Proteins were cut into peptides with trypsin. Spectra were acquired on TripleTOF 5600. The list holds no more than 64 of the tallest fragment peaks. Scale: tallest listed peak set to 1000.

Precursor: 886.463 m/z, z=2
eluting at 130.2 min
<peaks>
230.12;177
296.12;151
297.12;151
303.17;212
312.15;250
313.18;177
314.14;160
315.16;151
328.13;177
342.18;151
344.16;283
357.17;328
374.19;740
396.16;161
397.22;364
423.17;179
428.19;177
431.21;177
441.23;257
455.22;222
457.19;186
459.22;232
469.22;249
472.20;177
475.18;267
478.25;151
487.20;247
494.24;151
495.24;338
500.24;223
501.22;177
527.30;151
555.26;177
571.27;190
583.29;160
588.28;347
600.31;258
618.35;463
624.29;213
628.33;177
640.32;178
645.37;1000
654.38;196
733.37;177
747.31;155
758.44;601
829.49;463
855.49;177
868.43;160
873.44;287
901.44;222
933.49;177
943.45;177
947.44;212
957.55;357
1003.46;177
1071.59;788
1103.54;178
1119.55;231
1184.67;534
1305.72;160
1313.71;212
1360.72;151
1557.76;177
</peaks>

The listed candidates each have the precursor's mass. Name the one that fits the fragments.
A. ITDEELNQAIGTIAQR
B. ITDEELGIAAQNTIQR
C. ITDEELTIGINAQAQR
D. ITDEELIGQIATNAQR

ITDEELNQAIGTIAQR, labeled A.

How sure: high, 99%
Peak labels: y2 (303.17) | internal ELN (357.17) | internal DEEL (487.20) | y10-H2O 2+ (527.30) | y6-NH3 (628.33) | y6 (645.37) | y7 (758.44) | y8 (829.49) | b8 (943.45) | y9 (957.55) | y10 (1071.59) | y11 (1184.67) | y12 (1313.71) | y14 (1557.76)